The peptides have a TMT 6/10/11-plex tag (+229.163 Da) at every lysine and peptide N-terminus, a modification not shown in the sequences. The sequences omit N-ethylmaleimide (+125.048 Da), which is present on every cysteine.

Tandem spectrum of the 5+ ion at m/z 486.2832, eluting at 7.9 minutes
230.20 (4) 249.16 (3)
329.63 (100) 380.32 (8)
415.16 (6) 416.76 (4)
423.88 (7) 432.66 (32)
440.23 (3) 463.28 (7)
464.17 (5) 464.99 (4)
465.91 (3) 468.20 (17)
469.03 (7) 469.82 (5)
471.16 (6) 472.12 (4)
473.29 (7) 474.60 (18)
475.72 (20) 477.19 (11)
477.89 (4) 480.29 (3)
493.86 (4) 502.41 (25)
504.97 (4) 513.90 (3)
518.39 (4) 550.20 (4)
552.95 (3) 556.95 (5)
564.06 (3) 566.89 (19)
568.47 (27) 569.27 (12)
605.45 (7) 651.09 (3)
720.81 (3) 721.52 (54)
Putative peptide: KGDEDEHGDKRPK
Probability correct: 99%
Mods: only the fixed ones
Formula: C93[13C]16H179N25[15N]4O32
Monoisotopic mass: 2426.3689 Da
Matched intensity: 31%
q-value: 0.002
Precursor neutral mass: 2426.380 Da
Stretches of unproven order: K1-D3, E4-D5, H7-D9, K10-R11, P12-K13
Peak annotations: 380.32 [b3 2+], 432.66 [y7 3+], 473.29 [y2], 502.41 [b5 2+], 566.89 [b6 2+], 721.52 [b9 2+]

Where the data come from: The sample under study is from Mus musculus. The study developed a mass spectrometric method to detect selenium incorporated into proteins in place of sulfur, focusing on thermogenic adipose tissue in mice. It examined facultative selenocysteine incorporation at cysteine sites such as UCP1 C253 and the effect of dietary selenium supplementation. The proteins had been digested by trypsin. Setup: LTQ Orbitrap Velos, CID. Fragment masses are of low resolution, good to about 0.5 m/z.